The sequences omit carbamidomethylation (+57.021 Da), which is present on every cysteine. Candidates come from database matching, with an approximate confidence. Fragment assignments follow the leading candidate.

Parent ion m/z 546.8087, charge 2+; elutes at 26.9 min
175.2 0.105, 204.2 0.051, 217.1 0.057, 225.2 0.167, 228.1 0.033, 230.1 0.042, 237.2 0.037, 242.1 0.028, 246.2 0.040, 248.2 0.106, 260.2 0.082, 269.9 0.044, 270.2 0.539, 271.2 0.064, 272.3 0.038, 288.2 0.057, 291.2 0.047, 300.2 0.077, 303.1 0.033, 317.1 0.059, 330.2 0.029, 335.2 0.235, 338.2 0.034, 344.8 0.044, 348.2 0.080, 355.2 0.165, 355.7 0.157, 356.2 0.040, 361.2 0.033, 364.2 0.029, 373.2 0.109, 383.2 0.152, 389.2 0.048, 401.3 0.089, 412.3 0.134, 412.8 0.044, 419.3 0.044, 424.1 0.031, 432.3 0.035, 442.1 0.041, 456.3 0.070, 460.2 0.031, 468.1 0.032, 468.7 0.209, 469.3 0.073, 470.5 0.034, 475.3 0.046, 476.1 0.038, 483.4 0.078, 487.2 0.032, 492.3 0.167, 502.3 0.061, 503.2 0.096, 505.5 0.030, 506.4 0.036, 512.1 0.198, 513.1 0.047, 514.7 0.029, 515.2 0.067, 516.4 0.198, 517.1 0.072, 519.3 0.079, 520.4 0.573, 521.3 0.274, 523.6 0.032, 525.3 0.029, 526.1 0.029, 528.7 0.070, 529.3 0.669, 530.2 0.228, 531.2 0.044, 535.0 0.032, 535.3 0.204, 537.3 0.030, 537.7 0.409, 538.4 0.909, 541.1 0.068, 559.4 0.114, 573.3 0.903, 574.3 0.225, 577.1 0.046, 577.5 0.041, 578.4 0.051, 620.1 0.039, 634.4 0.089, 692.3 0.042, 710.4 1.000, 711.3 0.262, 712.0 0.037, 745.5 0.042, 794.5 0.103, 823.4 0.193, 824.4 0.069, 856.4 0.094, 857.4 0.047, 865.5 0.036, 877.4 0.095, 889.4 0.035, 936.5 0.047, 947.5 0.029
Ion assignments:
| m/z | ion |
|---|---|
| 204.2 | y2 +GK |
| 291.2 | y3 +S |
| 348.2 | y4 +G |
| 419.3 | y5 +A |
| 516.4 | y6 +P |
| 573.3 | y7 +G |
| 710.4 | y8 +H |
| 355.7 | y8(2+) |
| 823.4 | y9 +I |
| 412.3 | y9(2+) |
| 936.5 | y10 +L |
| 468.7 | y10(2+) |
| 270.2 | b3 +GVL |
| 383.2 | b4 +I |
| 520.4 | b5 +H |
| 745.5 | b8 +GPA |
| 373.2 | b8(2+) |
| 330.2 | y4-18 |
| 401.3 | y5-18 |
| 502.3 | b5-18 |
| 559.4 | b6-18 |
| 242.1 | a3 |
| 355.2 | a4 |
| 492.3 | a5 |
| 537.7 | p-18(2+) |
| 574.3 | y7 iso1 |
| 711.3 | y8 iso1 |
| 824.4 | y9 iso1 |
Top hit: GVLIHGPAGSGK
Confidence in the match: confident
Close rivals: none found
Modifications: none
Calculated mass: 1091.6087 Da
Matched intensity: 50%
Cleavages seen: 9 of 11
From protein: Vesicle-fusing ATPase (AB1Y20_016670, A0AB34ICB6)
Residues: 287-298
Taxon: Prymnesium parvum

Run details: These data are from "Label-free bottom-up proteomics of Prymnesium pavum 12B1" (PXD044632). Sample species: Prymnesium parvum. Sample conditions: strain: 12B1; material: lyophilized cell pellet; extract: tryptic peptides (urea/SDS lysate). enzyme=trypsin. The mass spectrometer used was Orbitrap Fusion, with CID as the fragmentation method. Low-resolution MS/MS; allow 0.5 m/z on fragment masses.